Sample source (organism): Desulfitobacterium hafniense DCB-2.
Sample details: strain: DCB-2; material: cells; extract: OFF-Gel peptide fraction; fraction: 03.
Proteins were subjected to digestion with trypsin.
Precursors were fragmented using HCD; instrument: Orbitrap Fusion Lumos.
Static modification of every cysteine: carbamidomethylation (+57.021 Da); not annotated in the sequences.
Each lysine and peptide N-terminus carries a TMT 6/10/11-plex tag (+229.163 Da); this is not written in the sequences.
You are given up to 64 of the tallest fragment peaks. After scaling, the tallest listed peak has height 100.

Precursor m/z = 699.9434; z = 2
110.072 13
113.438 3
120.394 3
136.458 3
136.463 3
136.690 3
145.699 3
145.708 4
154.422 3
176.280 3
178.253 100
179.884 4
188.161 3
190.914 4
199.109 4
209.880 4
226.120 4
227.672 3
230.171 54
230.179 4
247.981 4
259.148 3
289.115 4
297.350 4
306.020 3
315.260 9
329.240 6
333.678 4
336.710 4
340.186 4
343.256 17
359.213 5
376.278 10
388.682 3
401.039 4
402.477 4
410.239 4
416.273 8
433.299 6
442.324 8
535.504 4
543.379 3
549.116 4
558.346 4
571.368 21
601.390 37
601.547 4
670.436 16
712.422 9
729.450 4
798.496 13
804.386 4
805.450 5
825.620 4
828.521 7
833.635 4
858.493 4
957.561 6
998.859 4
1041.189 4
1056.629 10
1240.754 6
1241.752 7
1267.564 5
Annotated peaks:
| m/z | ion |
|---|---|
| 226.120 | internal PAG |
| 230.171 | tag ion |
| 315.260 | a1+ |
| 343.256 | b1+ |
| 376.278 | y1+ |
| 416.273 | y2-NH3+ |
| 433.299 | y2+ |
| 442.324 | b2+ |
| 571.368 | b3+ |
| 601.390 | y4+ |
| 670.436 | b4+ |
| 712.422 | y5-NH3+ |
| 729.450 | y5+ |
| 798.496 | b5+ |
| 828.521 | y6+ |
| 957.561 | y7+ |
| 1056.629 | y8+ |
Peptide call: IVEVQPAGK
Estimated probability: 0.99
Other candidates: none found
Modified residues: only the fixed ones
Molecular formula: C58[13C]8H113N13[15N]2O17
Bond coverage: 7 of 8
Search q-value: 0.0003
Species: Desulfitobacterium hafniense
Order not shown by the fragments: P6-A7